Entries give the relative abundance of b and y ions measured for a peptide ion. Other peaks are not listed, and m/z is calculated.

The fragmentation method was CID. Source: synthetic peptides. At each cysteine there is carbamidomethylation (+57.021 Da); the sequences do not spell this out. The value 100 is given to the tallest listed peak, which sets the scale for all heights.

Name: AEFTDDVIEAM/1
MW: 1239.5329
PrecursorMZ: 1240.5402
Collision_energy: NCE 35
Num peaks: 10
562.291 2 y5
564.230 2 b5
679.257 2 b6
778.325 27 b7
792.344 2 y7
891.409 46 b8
893.392 2 y8
1020.452 49 b9
1040.460 4 y9
1091.489 100 b10

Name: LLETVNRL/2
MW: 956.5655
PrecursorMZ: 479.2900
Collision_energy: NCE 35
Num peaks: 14
227.175 45 b2
288.203 4 y2
356.218 21 b3
366.206 6 y6^2
402.246 34 y3
413.743 49 b7^2
422.748 12 y7^2
457.266 48 b4
501.314 17 y4
556.334 14 b5
602.362 43 y5
731.405 100 y6
826.478 14 b7
844.489 5 y7

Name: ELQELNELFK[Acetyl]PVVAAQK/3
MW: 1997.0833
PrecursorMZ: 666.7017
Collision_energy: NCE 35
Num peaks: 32
243.134 4 b2
346.208 4 y3
356.721 28 y7^2
371.193 3 b3
417.246 7 y4
441.774 20 y8^2
500.235 4 b4
515.308 16 y9^2
516.314 10 y5
571.850 6 y10^2
613.319 9 b5
615.382 4 y6
636.372 12 y11^2
643.835 73 b10^2
692.361 2 b11^2
693.393 11 y12^2
712.435 100 y7
727.362 8 b6
741.896 5 b12^2
749.935 12 y13^2
791.430 9 b13^2
814.456 8 y14^2
826.948 6 b14^2
856.405 7 b7
862.467 5 b15^2
878.486 17 y15^2
882.541 11 y8
926.496 3 b16^2
969.489 10 b8
1029.609 5 y9
1116.557 9 b9
1286.663 8 b10